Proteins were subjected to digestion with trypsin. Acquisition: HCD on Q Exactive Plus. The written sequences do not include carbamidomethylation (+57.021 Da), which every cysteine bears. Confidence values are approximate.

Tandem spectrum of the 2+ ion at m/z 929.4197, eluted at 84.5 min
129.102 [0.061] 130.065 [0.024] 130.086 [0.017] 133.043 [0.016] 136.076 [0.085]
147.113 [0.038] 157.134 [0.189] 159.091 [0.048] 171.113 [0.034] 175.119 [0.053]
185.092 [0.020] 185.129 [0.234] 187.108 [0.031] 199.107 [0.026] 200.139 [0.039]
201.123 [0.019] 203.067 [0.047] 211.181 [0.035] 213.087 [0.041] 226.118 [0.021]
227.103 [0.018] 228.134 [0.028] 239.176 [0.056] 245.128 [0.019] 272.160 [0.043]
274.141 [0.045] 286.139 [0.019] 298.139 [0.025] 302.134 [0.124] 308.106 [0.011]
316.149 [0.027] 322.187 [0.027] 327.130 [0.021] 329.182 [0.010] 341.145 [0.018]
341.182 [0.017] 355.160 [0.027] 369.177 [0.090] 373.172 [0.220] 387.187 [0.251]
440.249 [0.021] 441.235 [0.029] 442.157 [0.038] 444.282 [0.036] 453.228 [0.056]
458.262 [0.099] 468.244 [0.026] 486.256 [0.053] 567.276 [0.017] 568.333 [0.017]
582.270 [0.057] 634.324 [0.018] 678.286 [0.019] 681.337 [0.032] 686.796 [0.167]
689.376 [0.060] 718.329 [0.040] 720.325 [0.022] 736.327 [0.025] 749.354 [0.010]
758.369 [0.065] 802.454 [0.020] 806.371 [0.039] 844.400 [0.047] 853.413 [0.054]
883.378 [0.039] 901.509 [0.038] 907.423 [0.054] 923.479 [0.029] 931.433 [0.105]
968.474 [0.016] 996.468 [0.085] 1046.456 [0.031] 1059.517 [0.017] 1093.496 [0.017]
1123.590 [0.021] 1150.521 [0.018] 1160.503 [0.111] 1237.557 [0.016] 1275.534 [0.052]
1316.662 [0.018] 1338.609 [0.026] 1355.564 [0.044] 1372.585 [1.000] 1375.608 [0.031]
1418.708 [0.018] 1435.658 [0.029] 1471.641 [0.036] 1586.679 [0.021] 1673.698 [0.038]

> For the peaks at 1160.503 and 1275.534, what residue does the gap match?
The gap is 115.031, which matches aspartate (D), residue mass 115.027.

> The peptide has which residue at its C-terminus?
R, arginine.

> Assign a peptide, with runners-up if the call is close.
AISDVPDNDSYVEMFR - 99%

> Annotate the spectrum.
136.076 = immonium Y, 157.134 = a2, 175.119 = y1, 185.092 = internal PD-CO, 185.129 = b2, 201.123 = internal IS, 203.067 = internal SD, 213.087 = internal PD, 272.160 = b3, 298.139 = internal ISD-H2O, 302.134 = internal SDV, 316.149 = internal ISD, 322.187 = y2, 327.130 = internal PDN, 369.177 = b4-H2O, 387.187 = b4, 442.157 = internal PDND, 453.228 = y3, 458.262 = a5, 468.244 = b5-H2O, 486.256 = b5, 582.270 = y4, 678.286 = y11-NH3^2+, 681.337 = y5, 686.796 = y11^2+, 736.327 = y12^2+, 844.400 = y6, 931.433 = y7, 1046.456 = y8, 1160.503 = y9, 1275.534 = y10, 1355.564 = y11-NH3, 1372.585 = y11, 1471.641 = y12, 1586.679 = y13, 1673.698 = y14

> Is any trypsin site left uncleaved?
Missed sites: 0.

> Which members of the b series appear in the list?
b2, b3, b4 and b5.

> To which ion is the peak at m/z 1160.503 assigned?
m/z 1160.503 corresponds to y9, i.e. the last 9 residues (NDSYVEMFR), charge 1+.

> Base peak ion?
m/z 1372.585 is y11: the last 11 residues (PDNDSYVEMFR), charge 1+.